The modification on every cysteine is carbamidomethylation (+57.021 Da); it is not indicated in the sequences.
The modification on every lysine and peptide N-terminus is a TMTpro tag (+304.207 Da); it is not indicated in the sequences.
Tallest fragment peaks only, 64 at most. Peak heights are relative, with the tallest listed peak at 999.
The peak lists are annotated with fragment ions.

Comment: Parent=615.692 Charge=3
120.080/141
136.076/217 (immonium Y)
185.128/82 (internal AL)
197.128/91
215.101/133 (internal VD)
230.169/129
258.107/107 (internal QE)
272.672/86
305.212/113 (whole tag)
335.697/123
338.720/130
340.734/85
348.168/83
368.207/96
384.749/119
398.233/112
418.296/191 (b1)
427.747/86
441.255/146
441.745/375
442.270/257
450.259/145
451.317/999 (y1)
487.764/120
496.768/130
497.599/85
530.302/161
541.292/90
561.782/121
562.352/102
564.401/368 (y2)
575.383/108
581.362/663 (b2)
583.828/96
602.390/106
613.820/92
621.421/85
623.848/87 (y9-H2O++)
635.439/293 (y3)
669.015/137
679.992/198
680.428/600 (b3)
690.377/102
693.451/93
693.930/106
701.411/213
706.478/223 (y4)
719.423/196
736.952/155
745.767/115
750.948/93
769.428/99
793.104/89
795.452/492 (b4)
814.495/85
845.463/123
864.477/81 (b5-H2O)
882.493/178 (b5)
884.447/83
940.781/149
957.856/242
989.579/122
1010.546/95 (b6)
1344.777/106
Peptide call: LYVDSQEAALK
Chance of being right: 0.99
Organism: Homo sapiens | Precursor neutral mass: 1844.054 Da | Specificity: one end was not made by the enzyme | Order taken from the database: none

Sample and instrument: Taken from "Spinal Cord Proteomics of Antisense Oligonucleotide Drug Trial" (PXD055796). The analysed material came from Homo sapiens. Experimental condition: run type: fraction series; material: spinal cord tissue; extract: high-pH reversed-phase peptide fraction; fraction: 87. Enzyme used for proteolysis: trypsin. The measurements used Orbitrap Astral as the mass spectrometer and HCD for fragmentation.